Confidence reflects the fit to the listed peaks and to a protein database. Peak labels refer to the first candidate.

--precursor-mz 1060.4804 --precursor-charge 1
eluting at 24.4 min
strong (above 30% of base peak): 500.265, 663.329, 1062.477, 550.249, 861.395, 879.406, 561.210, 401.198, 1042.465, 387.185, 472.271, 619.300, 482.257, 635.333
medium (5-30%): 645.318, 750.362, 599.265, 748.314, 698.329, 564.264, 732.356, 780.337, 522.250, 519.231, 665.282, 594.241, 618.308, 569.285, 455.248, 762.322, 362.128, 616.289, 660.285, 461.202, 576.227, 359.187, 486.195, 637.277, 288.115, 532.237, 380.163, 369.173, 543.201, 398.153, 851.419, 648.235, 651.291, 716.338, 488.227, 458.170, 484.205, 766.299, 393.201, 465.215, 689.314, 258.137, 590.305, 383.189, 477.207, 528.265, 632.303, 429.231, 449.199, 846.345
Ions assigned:
  398.153 y3+
  561.210 y4+
  660.285 y5+
  846.345 y7+
  401.198 b4+
  500.265 b5+
  663.329 b6+
  750.362 b7+
  879.406 b8+
  543.201 y4-H2O+
  383.189 b4-H2O+
  482.257 b5-H2O+
  645.318 b6-H2O+
  732.356 b7-H2O+
  861.395 b8-H2O+
  472.271 a5+
  635.333 a6+
  851.419 a8+
  1042.465 prec-H2O+
  288.115 int TAD
  387.185 int TADV
  449.199 int ADVY
Sequence: ITADVYSEY [secure]
Mods: none
Calculated mass: 1059.4761 Da
Share of listed intensity explained: 52%
Species: Homo sapiens
Stretches of unproven order: I1-T2, A3-D4

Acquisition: Sample origin: Homo sapiens. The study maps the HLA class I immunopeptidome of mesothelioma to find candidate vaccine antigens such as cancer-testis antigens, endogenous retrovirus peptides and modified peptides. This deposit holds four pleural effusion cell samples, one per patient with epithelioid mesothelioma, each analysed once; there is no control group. Recorded for this sample: material: pleural effusion cells; clinical group: epithelioid malignant pleural mesothelioma; extract: HLA class I peptides (W6/32 immunoprecipitation). Protease digestion: not performed. Instrument | Bruker Daltonics timsTOF series.